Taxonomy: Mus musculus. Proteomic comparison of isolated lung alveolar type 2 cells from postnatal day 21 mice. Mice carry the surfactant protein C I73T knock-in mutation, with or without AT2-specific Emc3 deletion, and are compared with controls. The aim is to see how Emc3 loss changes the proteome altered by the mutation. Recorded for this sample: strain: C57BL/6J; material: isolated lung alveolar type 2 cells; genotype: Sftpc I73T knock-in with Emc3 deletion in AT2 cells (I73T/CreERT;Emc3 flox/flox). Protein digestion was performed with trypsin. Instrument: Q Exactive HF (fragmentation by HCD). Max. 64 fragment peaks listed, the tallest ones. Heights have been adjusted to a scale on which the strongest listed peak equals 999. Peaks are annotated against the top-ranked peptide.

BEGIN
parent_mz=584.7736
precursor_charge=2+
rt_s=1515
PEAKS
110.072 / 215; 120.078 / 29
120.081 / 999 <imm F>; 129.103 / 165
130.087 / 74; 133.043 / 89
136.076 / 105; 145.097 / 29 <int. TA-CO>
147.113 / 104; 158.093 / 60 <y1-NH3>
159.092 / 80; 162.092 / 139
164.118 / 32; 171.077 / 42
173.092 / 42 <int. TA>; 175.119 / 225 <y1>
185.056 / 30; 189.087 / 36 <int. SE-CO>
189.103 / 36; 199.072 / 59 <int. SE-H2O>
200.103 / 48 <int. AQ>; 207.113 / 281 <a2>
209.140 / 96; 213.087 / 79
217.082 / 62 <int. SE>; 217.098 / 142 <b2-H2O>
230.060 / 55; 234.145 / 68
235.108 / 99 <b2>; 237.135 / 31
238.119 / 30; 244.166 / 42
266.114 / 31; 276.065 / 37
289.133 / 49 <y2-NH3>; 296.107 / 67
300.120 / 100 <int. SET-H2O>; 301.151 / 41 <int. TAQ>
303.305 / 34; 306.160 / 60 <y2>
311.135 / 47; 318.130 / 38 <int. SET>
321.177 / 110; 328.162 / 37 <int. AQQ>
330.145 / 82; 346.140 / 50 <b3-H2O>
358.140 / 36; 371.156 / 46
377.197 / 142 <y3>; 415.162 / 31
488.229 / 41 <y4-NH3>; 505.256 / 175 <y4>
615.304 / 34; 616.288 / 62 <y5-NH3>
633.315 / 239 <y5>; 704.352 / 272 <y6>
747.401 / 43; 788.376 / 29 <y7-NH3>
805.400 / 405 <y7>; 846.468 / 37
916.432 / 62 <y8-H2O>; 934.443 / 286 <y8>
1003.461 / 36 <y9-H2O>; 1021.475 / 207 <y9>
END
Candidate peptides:
1) FSETAQQAMR (secure)
Matched intensity: 67%; Backbone bonds with an ion: 9 of 9; Source protein: Lysosomal alpha-glucosidase (Gaa, P70699); Observed mass: 1167.533 Da; Residues the ladder does not order: none